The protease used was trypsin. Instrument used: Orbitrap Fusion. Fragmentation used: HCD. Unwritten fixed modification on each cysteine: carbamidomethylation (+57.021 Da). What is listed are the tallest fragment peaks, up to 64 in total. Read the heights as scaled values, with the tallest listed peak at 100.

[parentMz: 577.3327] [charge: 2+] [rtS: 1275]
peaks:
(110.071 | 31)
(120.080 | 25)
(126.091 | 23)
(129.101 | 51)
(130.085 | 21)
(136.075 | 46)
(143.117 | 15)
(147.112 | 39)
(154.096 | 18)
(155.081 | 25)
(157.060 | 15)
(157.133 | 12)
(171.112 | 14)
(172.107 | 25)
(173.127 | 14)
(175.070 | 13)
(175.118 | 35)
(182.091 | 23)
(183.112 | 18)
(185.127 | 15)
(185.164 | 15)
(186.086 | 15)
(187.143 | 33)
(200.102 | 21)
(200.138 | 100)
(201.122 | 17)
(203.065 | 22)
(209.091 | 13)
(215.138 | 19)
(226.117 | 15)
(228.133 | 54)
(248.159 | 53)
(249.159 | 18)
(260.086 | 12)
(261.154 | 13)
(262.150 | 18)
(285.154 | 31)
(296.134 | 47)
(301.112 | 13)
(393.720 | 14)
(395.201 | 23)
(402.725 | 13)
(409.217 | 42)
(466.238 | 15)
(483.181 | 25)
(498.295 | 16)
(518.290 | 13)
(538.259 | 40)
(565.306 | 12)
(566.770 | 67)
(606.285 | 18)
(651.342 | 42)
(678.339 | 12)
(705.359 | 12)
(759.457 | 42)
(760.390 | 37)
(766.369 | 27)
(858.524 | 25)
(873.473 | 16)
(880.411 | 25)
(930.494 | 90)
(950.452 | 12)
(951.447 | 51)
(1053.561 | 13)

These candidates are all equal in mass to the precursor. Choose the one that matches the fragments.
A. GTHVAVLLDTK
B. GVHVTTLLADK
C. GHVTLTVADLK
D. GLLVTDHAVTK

Choice A, GTHVAVLLDTK. Matched fragment ions of the b and y series: 9 for A, 1 for B, 3 for C and 3 for D.

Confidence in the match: 99%
Peak assignments:
110.071  imm. H
129.101  y1-18
130.085  y1-17
147.112  y1
248.159  y2
296.134  b3
395.201  b4
466.238  b5
498.295  y9(2+)
565.306  b6
759.457  y7
858.524  y8
Likely also present: QAANDLEFSR [z=2] - y1 175.118, b2 200.102, y2 262.150, y3 409.217, y4 538.259, y5 651.342, y6 766.369, y7 880.411, y8 951.447